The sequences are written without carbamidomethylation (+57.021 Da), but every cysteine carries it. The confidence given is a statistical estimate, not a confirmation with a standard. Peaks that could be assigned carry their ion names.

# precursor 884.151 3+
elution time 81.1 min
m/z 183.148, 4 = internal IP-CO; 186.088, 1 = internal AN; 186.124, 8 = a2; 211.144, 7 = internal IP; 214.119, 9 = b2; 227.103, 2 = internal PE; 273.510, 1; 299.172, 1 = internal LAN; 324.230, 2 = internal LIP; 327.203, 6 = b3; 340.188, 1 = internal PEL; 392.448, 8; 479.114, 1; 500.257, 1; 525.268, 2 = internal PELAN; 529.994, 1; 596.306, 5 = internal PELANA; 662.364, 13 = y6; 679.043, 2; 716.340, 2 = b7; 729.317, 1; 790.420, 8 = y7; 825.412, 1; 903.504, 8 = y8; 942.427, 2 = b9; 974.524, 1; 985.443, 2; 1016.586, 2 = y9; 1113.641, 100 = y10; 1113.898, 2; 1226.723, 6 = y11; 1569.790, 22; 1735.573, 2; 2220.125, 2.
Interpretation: NVICAGTPELANALIPLIQPVGYAR
Probability correct: 0.90
Other contenders: none found
Monoisotopic mass: 2649.4312 Da
Explained intensity: 80%
Backbone bonds with an ion: 10 of 24
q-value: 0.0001
Species: Schistosoma mansoni
Neutral mass: 2649.431 Da

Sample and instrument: The analysed material came from Schistosoma mansoni. Recorded for this sample: material: esophageal fragment; time: adult, 45 days after mouse infection. Protease for the digest: trypsin.